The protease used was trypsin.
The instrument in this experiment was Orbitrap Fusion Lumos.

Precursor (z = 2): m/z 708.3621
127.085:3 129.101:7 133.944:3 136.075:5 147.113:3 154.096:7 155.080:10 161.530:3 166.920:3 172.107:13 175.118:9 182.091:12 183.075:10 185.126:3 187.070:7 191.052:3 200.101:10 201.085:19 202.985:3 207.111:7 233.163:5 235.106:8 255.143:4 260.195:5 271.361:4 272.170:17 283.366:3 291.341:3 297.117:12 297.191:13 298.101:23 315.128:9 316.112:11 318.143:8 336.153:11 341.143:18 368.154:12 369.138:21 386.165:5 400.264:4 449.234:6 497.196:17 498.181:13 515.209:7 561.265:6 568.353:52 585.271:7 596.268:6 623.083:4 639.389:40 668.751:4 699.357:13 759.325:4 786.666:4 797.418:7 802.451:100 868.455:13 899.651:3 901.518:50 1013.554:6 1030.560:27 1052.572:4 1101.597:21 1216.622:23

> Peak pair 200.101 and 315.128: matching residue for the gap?
The two peaks differ by 115.027; this matches aspartate (D), residue mass 115.027.

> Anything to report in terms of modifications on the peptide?
No.

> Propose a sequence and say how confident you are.
QADAEVYAPAKPR
Reliability: secure, 99%

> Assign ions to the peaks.
ion	m/z
y7	802.45
y5	568.35
y8	901.52
y6	639.39
y9	1030.56
y11	1216.62
b3-NH3	298.10
b4-NH3	369.14
y10	1101.60
int(AE)	201.09
y2	272.17
b5-H2O	497.20
int(PAK)	297.19
a2	172.11
b5-NH3	498.18
precursor-H2O²⁺	699.36
b2-H2O	182.09
b3-H2O	297.12
b4-H2O	368.15
int(DAE)	316.11
b2	200.10
b2-NH3	183.08
y1	175.12
b3	315.13
int(YA)	235.11
b5	515.21
int(AD)	187.07
int(YA-CO)	207.11
b6-H2O	596.27
immonium Y	136.08
b4	386.17
y2-NH3	255.14
y3	400.26
b7-H2O	759.33